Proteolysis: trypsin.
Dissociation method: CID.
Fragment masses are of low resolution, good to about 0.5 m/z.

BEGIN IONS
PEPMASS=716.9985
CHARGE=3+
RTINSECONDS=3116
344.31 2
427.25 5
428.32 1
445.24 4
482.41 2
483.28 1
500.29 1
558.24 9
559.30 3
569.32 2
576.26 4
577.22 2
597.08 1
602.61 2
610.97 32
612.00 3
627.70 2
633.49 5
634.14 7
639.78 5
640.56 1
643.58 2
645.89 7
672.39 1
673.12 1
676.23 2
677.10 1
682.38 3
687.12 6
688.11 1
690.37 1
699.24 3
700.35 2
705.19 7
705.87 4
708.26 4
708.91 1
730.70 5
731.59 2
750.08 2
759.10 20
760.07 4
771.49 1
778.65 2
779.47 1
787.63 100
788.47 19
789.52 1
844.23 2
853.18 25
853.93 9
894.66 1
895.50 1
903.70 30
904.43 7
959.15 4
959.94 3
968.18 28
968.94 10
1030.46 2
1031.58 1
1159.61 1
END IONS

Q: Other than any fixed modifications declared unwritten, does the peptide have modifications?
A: No modifications to list.

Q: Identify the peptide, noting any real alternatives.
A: DVETMGGSSQASVEGTTHTVR (99%)

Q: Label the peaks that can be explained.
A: 787.63 y16^2 | 903.70 y18^2 | 968.18 y19^2 | 853.18 y17^2 | 759.10 y15^2 | 558.24 b5-H2O | 687.12 y13^2 | 730.70 y14^2 | 427.25 b4-H2O | 576.26 b5 | 445.24 b4 | 559.30 b5-H2O isotope | 643.58 y12^2 | 577.22 b5 isotope | 428.32 b4-H2O isotope

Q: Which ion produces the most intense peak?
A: The annotation at m/z 787.63 is y16^2, which stands for the last 16 residues (GGSSQASVEGTTHTVR), charge 2+.

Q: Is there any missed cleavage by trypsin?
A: No site was missed.

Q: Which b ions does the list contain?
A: b4 and b5.